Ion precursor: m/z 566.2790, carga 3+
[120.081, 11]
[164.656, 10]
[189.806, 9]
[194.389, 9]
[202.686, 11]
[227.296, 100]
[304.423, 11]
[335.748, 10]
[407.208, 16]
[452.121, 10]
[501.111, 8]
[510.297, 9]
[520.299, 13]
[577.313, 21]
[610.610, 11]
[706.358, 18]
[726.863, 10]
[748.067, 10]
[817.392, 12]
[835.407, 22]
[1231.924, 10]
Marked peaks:
ion	m/z
y3 +TMR	407.21
y4 +L	520.30
y5 +G	577.31
y6 +E	706.36
y7 +E	835.41
y7-H2O	817.39
imm. F	120.08
Candidate peptides:
1) FLEMDILEEGLTMR | 0.90
Modified residues: none
Molecular formula: C74H121N17O24S2
Explained intensity: 33%
Backbone bonds with an ion: 5 of 13
Order not shown by the fragments: F1-L7, T12-R14

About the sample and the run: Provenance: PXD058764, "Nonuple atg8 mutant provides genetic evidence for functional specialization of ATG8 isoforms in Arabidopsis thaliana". Material from Arabidopsis thaliana was analysed. Sample details: strain: Col-0; material: seedlings, 7-day-old; extract: streptavidin pull-down of biotinylated proteins, on-bead trypsin digest. Protein digestion was performed with trypsin. For these measurements the instrument was Orbitrap Exploris 480 and fragmentation was done by HCD.